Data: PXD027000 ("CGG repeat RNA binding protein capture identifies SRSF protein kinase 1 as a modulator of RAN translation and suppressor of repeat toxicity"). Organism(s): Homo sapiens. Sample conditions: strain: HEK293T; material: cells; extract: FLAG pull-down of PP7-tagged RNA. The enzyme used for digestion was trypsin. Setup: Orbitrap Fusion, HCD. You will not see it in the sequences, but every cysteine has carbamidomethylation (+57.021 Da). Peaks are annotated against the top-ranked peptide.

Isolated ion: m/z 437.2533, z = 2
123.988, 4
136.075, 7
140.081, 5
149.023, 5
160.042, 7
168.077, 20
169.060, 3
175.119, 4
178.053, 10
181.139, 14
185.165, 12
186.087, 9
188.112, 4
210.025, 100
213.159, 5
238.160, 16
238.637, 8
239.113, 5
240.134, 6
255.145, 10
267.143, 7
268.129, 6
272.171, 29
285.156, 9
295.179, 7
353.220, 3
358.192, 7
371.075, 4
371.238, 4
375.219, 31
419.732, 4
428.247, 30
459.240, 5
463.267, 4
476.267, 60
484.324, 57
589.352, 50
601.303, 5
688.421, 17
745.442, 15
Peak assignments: 181.139 = y1 +R(+6), 238.160 = y2 +G, 375.219 = y3 +H, 476.267 = y4 +T, 238.637 = y4^2, 589.352 = y5 +L, 295.179 = y5^2, 688.421 = y6 +V, 745.442 = y7 +G, 186.087 = b2 +QG, 285.156 = b3 +V, 358.192 = y3-17, 459.240 = y4-17, 168.077 = b2-18, 169.060 = b2-17, 267.143 = b3-18, 268.129 = b3-17, 428.247 = p-18^2, 185.165 = int(VL-28), 213.159 = int(VL), 239.113 = int(TH)
Peptide matches:
- QGVLTHGR(+6) - confident
Modified residues: a heavy SILAC label on R8; Calculated mass: 872.4924 Da; Precursor mass error: -0.4 ppm; Explained intensity: 55%; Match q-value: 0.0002; Precursor neutral mass: 872.492 Da